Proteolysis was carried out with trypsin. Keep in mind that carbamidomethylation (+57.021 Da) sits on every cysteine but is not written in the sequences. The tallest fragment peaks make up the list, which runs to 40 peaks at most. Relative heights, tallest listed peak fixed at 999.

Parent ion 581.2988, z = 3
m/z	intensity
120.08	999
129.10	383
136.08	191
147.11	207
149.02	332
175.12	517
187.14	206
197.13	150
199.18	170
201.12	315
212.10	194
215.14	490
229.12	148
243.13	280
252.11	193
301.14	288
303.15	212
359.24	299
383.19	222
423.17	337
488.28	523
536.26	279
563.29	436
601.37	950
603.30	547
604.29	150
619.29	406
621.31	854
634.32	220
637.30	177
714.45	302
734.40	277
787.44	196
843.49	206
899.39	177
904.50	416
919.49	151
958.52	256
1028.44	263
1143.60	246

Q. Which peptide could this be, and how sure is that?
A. HNGNLTFDEIIEIAR (confident, 99%)

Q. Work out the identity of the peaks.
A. imm. F = 120.08, y1 = 175.12, internal LT-CO = 187.14, internal LT-H2O = 197.13, internal LT = 215.14, internal EI = 243.13, b2 = 252.11, y3 = 359.24, b4 = 423.17, y4 = 488.28, b5 = 536.26, y5 = 601.37, b6-H2O = 619.29, b6 = 637.30, y6 = 714.45, y7 = 843.49, b8 = 899.39, y8 = 958.52, b9 = 1028.44

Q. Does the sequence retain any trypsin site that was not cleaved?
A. Zero.